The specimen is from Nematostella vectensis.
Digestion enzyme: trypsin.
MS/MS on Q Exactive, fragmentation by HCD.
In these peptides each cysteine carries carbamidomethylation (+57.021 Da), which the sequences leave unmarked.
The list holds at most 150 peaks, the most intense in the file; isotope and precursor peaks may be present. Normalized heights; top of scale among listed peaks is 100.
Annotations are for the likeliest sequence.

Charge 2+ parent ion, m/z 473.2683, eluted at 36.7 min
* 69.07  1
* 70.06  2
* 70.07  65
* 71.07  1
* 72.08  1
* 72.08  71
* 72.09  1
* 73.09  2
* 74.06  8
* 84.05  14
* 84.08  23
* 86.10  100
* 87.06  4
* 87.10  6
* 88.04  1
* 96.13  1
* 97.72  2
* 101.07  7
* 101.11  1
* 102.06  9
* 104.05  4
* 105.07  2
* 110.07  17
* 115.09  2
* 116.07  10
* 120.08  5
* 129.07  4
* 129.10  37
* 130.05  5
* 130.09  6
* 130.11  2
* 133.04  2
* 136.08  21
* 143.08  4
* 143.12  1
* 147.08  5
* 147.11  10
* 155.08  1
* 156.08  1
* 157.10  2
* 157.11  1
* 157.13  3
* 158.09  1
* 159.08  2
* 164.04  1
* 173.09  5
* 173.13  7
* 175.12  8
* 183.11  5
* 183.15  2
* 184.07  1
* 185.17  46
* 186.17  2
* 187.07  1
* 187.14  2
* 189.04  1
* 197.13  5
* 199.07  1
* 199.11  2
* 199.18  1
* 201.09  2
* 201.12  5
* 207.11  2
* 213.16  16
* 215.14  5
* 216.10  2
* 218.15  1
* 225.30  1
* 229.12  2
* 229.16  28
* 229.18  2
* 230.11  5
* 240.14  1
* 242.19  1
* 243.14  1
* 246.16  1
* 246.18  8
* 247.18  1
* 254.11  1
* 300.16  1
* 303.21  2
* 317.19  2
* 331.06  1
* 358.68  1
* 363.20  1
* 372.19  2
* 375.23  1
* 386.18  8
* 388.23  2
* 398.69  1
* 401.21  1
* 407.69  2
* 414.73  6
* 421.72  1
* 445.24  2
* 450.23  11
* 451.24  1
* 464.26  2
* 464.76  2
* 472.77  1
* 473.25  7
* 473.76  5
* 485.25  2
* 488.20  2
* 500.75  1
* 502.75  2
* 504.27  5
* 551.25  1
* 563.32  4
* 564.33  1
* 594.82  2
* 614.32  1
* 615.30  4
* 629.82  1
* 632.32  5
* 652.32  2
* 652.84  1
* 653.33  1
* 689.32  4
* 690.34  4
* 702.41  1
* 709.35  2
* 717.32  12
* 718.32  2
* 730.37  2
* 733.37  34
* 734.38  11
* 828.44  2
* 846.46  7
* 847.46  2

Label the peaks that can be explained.
y1: 147.11
y2: 246.18
y3: 375.23
y4: 504.27
y5: 632.32
y6: 733.37
y7: 846.46
b2: 213.16
y1-H2O: 129.10
y1-NH3: 130.09
y2-NH3: 229.16
y5-H2O: 614.32
y5-NH3: 615.30
y6-NH3 2+: 358.68
y7-H2O: 828.44
y7-H2O 2+: 414.73
a2: 185.17
p-H2O 2+: 464.26
internal LT-CO: 187.14
internal LT-H2O: 197.13
internal EV-CO: 201.12
internal LT: 215.14
internal EV: 229.12
internal TQ: 230.11
internal TQEE: 488.20
imm. V: 72.08
imm. T: 74.06
imm. E-H2O: 84.05
imm. K-NH3: 84.08
imm. L/I: 86.10
imm. Q: 101.07
imm. K: 101.11
imm. E: 102.06
imm. V isotope: 73.09
imm. L/I isotope: 87.10
y1-H2O isotope: 130.11
a2 isotope: 186.17
y2 isotope: 247.18
p-H2O 2+ isotope: 464.76
y6 isotope: 734.38
y7 isotope: 847.46

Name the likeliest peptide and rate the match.
1) VLTQEEVK | 99%

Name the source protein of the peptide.
peptidylprolyl isomerase (NEMVEDRAFT_v1g236459, A7RLX5), residues 153 to 160.